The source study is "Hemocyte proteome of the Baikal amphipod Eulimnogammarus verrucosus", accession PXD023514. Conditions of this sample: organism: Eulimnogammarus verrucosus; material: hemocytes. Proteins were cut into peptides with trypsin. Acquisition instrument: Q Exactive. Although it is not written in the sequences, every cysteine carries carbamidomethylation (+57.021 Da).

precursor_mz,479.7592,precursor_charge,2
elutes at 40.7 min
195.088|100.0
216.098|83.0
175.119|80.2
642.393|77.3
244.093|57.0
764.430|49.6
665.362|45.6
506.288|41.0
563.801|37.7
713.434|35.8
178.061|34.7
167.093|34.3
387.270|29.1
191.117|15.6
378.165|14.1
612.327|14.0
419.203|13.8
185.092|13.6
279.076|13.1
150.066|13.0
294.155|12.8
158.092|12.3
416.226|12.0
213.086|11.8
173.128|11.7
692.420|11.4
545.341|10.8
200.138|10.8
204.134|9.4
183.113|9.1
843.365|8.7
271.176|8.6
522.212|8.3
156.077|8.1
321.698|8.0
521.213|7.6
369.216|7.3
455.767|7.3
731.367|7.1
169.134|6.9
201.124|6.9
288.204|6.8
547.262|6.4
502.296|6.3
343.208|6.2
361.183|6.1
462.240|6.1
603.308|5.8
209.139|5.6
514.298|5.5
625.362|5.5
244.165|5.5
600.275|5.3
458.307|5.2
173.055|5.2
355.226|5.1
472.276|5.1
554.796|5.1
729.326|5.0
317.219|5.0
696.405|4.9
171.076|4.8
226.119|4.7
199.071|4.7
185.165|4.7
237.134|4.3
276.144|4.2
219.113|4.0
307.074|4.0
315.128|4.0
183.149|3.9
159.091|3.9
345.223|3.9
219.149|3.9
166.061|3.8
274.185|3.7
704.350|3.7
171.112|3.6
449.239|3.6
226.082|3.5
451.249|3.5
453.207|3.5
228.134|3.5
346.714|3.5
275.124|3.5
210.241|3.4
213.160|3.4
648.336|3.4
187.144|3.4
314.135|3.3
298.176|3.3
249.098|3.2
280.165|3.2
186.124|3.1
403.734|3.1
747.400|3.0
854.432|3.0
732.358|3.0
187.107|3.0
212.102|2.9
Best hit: GHVYDVIR [99%]
Elemental formula: C43H67N13O12 | Calculated monoisotopic mass: 957.5032 Da | Mass error: +0.7 ppm | Explained intensity: 33% | Neutral mass: 957.504 Da | Residues whose order the peaks leave open: none
Fragment matches:
  158.092 y1-NH3
  167.093 a2
  175.119 y1
  195.088 b2
  271.176 y2-NH3
  276.144 b3-H2O
  288.204 y2
  294.155 b3
  378.165 internal VYD
  387.270 y3
  451.249 y7++
  502.296 y4
  648.336 y5-NH3
  665.362 y5
  747.400 y6-NH3
  764.430 y6